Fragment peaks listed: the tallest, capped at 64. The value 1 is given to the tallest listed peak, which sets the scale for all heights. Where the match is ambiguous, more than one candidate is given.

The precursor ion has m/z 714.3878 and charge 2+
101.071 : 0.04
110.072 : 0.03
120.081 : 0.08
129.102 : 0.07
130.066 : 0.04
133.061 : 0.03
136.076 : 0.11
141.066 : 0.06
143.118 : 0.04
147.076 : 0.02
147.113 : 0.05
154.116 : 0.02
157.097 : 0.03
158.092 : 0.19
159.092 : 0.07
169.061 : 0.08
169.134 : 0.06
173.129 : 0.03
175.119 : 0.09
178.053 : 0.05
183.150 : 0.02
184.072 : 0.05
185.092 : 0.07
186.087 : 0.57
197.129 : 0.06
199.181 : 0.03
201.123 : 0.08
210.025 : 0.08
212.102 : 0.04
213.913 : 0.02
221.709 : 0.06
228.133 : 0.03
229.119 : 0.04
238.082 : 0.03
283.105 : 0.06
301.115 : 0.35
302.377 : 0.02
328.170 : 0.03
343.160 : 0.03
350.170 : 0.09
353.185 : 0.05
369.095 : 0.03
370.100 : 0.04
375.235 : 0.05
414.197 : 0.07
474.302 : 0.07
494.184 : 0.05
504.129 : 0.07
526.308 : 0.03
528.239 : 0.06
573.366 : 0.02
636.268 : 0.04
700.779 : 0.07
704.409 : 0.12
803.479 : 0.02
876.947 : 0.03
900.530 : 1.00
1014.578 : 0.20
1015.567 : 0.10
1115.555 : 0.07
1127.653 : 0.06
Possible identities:
#1 NADLNPVMVVVTR (0.99)
Modified residues: none | Formula: C61H106N18O19S | Matched intensity: 66% | Backbone bonds with an ion: 10 of 12 | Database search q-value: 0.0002 | Observed mass: 1426.761 Da
Annotated peaks:
y8 900.53
b2 186.09
b3 301.12
y9 1014.58
a2 158.09
y6 704.41
y1 175.12
b2-NH3 169.06
VT internal 201.12
b4 414.20
y4 474.30
PV internal 197.13
b5 528.24
PV-CO internal 169.13
b3-H2O 283.11
y10 1127.65
y3 375.24
DL internal 229.12
NP internal 212.10
VT-CO internal 173.13
PVM internal 328.17
PVMVV internal 526.31
LN internal 228.13
DLN internal 343.16
y5 573.37
y7 803.48

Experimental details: Proteins were cut into peptides with trypsin. The instrument used was Orbitrap Fusion. The software merged each recognised isotope cluster into one peak at charge 1.